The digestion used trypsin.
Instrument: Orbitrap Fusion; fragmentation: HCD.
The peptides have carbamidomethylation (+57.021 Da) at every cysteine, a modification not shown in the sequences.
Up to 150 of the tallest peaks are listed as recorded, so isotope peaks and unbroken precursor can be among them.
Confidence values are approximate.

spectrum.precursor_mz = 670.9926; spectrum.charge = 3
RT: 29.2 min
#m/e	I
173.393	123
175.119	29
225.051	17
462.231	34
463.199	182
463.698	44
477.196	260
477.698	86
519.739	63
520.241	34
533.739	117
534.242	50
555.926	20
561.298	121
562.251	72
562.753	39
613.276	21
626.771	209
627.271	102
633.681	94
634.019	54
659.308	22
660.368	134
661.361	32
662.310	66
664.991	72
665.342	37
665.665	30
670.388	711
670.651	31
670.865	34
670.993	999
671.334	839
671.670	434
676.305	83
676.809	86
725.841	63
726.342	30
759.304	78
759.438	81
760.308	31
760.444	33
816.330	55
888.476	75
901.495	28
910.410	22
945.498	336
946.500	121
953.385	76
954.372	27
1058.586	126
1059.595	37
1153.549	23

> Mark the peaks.
175.119 [y1 +R]; 462.231 [y4 +SAE]; 561.298 [y5 +V]; 660.368 [y6 +V]; 759.438 [y7 +V]; 888.476 [y8 +E]; 945.498 [y9 +G]; 1058.586 [y10 +L]; 759.304 [b6]; 816.330 [b7 +G]; 953.385 [b8 +H]; 477.196 [b8++]; 533.739 [b9++ +L]; 562.251 [b10++ +G]; 626.771 [b11++ +E]; 676.305 [b12++ +V]; 725.841 [b13++ +V]; 910.410 [b17-NH3++]; 664.991 [precursor-H2O+++]; 670.993 [precursor+++]; 477.698 [b8++ iso1]; 534.242 [b9++ iso1]; 562.753 [b10++ iso1]; 627.271 [b11++ iso1]; 671.334 [precursor+++ iso1]; 671.670 [precursor+++ iso2]; 676.809 [b12++ iso1]; 726.342 [b13++ iso1]; 760.308 [b6 iso1]; 760.444 [y7 iso1]; 946.500 [y9 iso1]; 1059.595 [y10 iso1]

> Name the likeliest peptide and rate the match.
GWRDEDGHLGEVVVSAER
Est. probability: 99%

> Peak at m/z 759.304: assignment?
The peak at m/z 759.304 is assigned to b6, which represents the first 6 residues (GWRDED), charge 1+.

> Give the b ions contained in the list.
b6, b7, b8, b9, b10, b11, b12 and b13.